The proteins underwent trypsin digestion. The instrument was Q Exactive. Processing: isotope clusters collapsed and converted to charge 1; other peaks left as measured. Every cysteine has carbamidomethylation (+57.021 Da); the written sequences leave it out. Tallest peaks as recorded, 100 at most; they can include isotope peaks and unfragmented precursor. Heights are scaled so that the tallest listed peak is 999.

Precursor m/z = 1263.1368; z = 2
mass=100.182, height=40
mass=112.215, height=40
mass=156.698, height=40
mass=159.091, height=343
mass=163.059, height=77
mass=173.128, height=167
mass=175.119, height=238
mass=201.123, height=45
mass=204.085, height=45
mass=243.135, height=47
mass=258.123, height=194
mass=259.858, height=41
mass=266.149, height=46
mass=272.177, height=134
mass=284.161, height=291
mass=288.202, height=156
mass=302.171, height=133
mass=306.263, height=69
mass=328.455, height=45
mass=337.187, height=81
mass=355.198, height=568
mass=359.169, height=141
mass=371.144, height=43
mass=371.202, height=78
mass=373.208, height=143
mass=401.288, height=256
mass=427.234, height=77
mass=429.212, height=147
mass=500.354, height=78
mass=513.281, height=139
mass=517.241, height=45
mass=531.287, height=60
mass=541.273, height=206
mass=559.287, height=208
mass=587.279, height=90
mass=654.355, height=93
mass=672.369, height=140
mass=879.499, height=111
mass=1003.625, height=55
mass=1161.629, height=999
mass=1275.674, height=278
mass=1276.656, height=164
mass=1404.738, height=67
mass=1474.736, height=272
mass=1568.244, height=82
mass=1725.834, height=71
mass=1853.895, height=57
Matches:
1. SLTAWIESYAQNPNASYEVLLR: 99%
Modifications: none
Molecular formula: C114H173N29O36
Calculated monoisotopic mass: 2524.2598 Da
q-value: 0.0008
Neutral mass: 2524.259 Da
Labelled peaks:
m/z 159.091: immonium W
m/z 173.128: a2
m/z 175.119: y1
m/z 201.123: b2
m/z 243.135: int. IE
m/z 258.123: int. AW
m/z 284.161: b3-H2O
m/z 288.202: y2
m/z 302.171: b3
m/z 355.198: b4-H2O
m/z 359.169: int. TAW
m/z 373.208: b4
m/z 401.288: y3
m/z 429.212: int. WIE
m/z 500.354: y4
m/z 541.273: b5-H2O
m/z 559.287: b5
m/z 654.355: b6-H2O
m/z 672.369: b6
m/z 879.499: y7
m/z 1161.629: y10
m/z 1275.674: y11
m/z 1853.895: y16